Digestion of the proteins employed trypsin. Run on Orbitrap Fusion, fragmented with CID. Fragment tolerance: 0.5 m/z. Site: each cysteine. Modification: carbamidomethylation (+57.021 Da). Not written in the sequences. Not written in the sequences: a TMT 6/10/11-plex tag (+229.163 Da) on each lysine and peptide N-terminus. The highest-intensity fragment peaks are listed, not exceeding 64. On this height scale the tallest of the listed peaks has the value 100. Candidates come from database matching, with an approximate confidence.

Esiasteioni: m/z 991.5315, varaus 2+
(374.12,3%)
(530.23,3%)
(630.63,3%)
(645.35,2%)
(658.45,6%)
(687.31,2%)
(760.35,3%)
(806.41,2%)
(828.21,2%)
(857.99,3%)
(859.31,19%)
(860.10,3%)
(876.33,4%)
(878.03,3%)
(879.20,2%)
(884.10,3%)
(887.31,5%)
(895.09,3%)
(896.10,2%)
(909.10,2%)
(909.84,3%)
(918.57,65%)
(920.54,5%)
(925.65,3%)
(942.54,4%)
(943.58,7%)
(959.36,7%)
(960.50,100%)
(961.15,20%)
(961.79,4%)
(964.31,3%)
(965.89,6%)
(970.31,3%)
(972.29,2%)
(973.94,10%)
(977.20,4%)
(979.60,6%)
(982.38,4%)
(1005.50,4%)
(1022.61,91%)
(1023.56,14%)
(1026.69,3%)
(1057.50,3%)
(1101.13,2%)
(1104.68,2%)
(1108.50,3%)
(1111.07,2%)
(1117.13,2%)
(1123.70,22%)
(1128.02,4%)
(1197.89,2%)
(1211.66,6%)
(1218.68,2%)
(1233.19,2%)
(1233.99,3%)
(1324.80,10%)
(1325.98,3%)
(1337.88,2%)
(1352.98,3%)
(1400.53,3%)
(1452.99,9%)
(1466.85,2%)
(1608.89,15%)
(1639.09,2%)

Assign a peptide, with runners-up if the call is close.
ASAWDVTPPGLQGVNIQ (99%)

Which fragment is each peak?
y3 374.12
y5 530.23
y6 658.45
y9 925.65
y10 1022.61
y11 1123.70
y13 1337.88
b4 645.35
b5 760.35
b6 859.31
b7 960.50
b8 1057.50
b10 1211.66
b11 1324.80
b12 1452.99
b14 1608.89
y10-NH3 1005.50
b7-H2O 942.54
y10 isotope 1023.56
b11 isotope 1325.98

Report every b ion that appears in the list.
b4, b5, b6, b7, b8, b10, b11, b12 and b14.